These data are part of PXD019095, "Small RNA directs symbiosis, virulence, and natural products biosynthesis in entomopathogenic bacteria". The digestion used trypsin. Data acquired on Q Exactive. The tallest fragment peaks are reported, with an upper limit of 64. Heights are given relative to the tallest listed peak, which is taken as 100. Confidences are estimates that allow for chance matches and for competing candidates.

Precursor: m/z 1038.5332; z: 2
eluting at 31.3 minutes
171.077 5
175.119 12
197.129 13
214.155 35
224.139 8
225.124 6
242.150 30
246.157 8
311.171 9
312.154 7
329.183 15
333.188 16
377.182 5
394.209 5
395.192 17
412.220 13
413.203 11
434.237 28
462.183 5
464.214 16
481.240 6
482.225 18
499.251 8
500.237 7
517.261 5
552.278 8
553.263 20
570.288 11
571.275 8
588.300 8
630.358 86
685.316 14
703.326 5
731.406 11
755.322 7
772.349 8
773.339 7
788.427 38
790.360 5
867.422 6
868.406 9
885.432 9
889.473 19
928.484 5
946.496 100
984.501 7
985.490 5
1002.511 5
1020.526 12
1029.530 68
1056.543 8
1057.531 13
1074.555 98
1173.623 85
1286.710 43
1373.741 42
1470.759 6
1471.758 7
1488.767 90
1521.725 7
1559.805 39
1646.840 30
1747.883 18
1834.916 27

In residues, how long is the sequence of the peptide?
Residues: 21.

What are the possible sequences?
QLSTSAN[+0.9840]SIVQGTGTPVTSAR
How sure: 99%

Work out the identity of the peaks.
175.119 = y1 | 197.129 = int(PV) | 214.155 = a2 | 224.139 = b2-H2O | 225.124 = b2-NH3 | 242.150 = b2 | 246.157 = y2 | 311.171 = b3-H2O | 312.154 = b3-NH3 | 329.183 = b3 | 333.188 = y3 | 412.220 = b4-H2O | 413.203 = b4-NH3 | 434.237 = y4 | 499.251 = b5-H2O | 500.237 = b5-NH3 | 517.261 = b5 | 570.288 = b6-H2O | 571.275 = b6-NH3 | 588.300 = b6 | 630.358 = y6 | 685.316 = b7-H2O | 703.326 = b7 | 731.406 = y7 | 772.349 = b8-H2O | 773.339 = b8-NH3 | 788.427 = y8 | 790.360 = b8 | 885.432 = b9-H2O | 889.473 = y9 | 928.484 = y10-H2O | 946.496 = y10 | 984.501 = b10-H2O | 985.490 = b10-NH3 | 1002.511 = b10 | 1029.530 = precursor-H2O(2+) | 1056.543 = y11-H2O | 1057.531 = y11-NH3 | 1074.555 = y11 | 1173.623 = y12 | 1286.710 = y13 | 1373.741 = y14 | 1470.759 = y15-H2O | 1471.758 = y15-H2O isotope | 1488.767 = y15 | 1559.805 = y16 | 1646.840 = y17 | 1747.883 = y18 | 1834.916 = y19

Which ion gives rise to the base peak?
Peak at m/z 946.496, assigned y10: the last 10 residues (GTGTPVTSAR), charge 1+.

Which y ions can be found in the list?
y1, y2, y3, y4, y6, y7, y8, y9, y10, y11, y12, y13, y14, y15, y16, y17, y18 and y19.